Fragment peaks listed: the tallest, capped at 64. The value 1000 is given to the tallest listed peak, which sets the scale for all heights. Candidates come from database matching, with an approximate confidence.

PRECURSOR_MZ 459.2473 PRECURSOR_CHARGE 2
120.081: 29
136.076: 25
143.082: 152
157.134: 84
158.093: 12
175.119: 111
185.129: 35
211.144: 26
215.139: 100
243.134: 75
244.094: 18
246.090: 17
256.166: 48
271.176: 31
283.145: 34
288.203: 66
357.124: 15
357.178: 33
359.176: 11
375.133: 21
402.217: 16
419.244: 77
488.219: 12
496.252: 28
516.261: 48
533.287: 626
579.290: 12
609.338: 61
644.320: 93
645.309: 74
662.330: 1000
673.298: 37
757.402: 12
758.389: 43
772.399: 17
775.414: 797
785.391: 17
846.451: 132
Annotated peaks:
143.082	b2
157.134	internal AL-CO
158.093	y1-NH3
175.119	y1
185.129	internal AL
215.139	internal LE-CO
243.134	internal LE
244.094	internal EN
246.090	internal NM
256.166	b3
271.176	y2-NH3
288.203	y2
357.124	internal ENM-H2O
357.178	internal LEN
359.176	internal NML
375.133	internal ENM
402.217	y3-NH3
419.244	y3
488.219	internal LENM
516.261	y4-NH3
533.287	y4
644.320	y5-H2O
645.309	y5-NH3
662.330	y5
757.402	y6-H2O
758.389	y6-NH3
775.414	y6
846.451	y7
Putative peptide: AALENMLR
Assignment confidence: 99%
Modified residues: none | Theoretical neutral mass: 916.4800 Da | Precursor error: +0.0 ppm | Cleavages seen: 7 of 7 | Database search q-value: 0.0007 | Protein match: Inositol-3-phosphate synthase (LOC113499177, A0A7E5W4A1) | Organism: Trichoplusia ni | Measured neutral mass: 916.480 Da | Residues the ladder does not order: none

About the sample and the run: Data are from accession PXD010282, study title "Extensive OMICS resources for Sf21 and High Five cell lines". The study's record names Spodoptera frugiperda and Trichoplusia ni. Recorded for this sample: strain: High Five; material: cells; extract: tryptic peptides, high pH reversed-phase prefractionated; method: MaxQuant Andromeda peak list, HCD FTMS. Digest: trypsin. Charge deconvolution was applied to those fragments whose charge was readable.